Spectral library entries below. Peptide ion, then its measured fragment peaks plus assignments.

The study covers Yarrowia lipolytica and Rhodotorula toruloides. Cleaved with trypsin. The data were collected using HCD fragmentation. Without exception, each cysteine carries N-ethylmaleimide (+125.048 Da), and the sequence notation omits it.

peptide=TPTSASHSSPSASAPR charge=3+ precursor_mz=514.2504
157.098 9
171.112 32 a2
178.316 20
178.332 9
199.106 21 b2
304.025 9
334.656 14
341.664 10 b7++
343.184 57 y7++
369.164 18
385.176 19 b8++
399.930 11
410.683 18
419.686 40 b9-H2O++
428.692 14 b9++
430.242 17 y4
468.560 19
471.848 58
474.562 18
477.861 12
480.568 70 y15+++
495.866 31
498.747 18 y10++
501.279 22 y5
502.243 21
505.211 18
508.247 36 precursor-H2O+++
531.841 21
577.779 18 y12++
588.308 27 y6
612.294 12 y13-H2O++
621.299 42 y13++
662.815 44 y14-H2O++
667.816 13
671.819 100 y14++
685.362 96 y7
711.344 11 y15-H2O++
720.347 34 y15++
772.397 33 y8
859.422 42 y9
Confidence: 99%

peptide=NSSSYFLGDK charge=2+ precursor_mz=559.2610
115.050 6
120.080 13 immonium F
129.065 9
129.101 9 y1-H2O
136.075 18 immonium Y
147.111 11 y1
157.060 18 int. SS-H2O
174.086 41 a2
175.070 5 int. SS
178.326 6
184.070 7 b2-H2O
185.163 19
202.081 41 b2
219.147 6
253.091 8
262.139 5 y2
271.104 7 b3-H2O
272.087 6 b3-NH3
319.160 41 y3
341.109 8
432.244 33 y4
449.718 7 y8-H2O++
507.231 6
527.745 16
528.239 5
532.739 5
541.257 6
541.747 5
550.255 13 precursor-H2O++
579.314 32 y5
732.341 35
742.378 38 y6
781.874 14
829.407 69 y7
898.423 8 y8-H2O
916.440 100 y8
1003.469 27 y9
1012.501 5
1013.456 31
1014.441 5
Confidence: 99%

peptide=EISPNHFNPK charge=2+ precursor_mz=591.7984
110.071 24 immonium H
129.102 6 y1-H2O
181.108 10
197.128 8
209.103 22
215.139 58 a2
225.123 8 b2-H2O
226.154 8 y2-H2O
243.134 14 b2
244.165 30 y2
312.155 14 b3-H2O
358.208 9 y3
378.693 6 y6++
418.704 8 y7-NH3++
427.220 44 b4
461.737 12
462.227 8
470.736 80 y8++
505.278 11 y4
510.267 13
527.278 7 y9++
560.297 8
574.280 11
577.308 13
577.801 52
582.794 100 precursor-H2O++
610.273 8 int. PNHFN
642.335 14 y5
697.305 11
756.378 7 y6
836.403 6 y7-NH3
853.430 43 y7
921.419 14 b8-H2O
922.436 7
939.432 10 b8
940.460 49 y8
946.492 16
974.493 16
1017.532 10
1045.529 13
Confidence: 99%

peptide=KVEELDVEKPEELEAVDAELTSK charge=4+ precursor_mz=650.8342
129.102 8 y1-H2O
143.117 8
178.316 6
199.180 17
215.103 7 int. DV
227.175 9
234.144 7 y2
301.187 8
335.192 10 y3
448.277 13 y4
519.281 6
519.714 7
537.793 8
577.319 16 y5
599.337 8 b5
641.778 7
648.357 28 y6
704.355 7 b12-H2O++
704.839 6 b12-NH3++
713.359 38 b12++
726.365 7
755.348 11
760.892 5 b13-H2O++
763.383 100 y7
769.901 45 b13++
812.858 14
813.419 14
825.415 9 b14-H2O++
834.421 66 b14++
855.946 9
860.932 9 b15-H2O++
862.421 45
862.896 15
869.940 75 b15++
919.462 10 b16++
933.483 20 y9
942.475 19 b8
945.456 5
976.984 11 b17++
1000.373 6
Confidence: 99%

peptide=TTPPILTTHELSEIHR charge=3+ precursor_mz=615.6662
110.070 2 immonium H
130.085 5
157.096 3
175.107 6 a2
183.148 1 int. PI-CO
203.102 6 b2
211.143 1 int. PI
366.723 1
380.720 2
425.262 2 y3
445.242 7
501.784 3
510.763 1 y8++
515.950 7 y13+++
542.298 4
548.301 100 y14+++
554.304 1 y4
594.987 8
609.821 1
611.811 1 y10++
641.335 5 y5
668.354 4 y11++
724.895 4 y12++
754.419 6 y6
760.431 1
764.415 2 y13-H2O++
773.422 23 y13++
812.943 2 y14-H2O++
821.948 55 y14++
883.461 4 y7
1020.519 2 y8
1121.569 2 y9
1222.614 2 y10
1335.700 1 y11
Confidence: 99%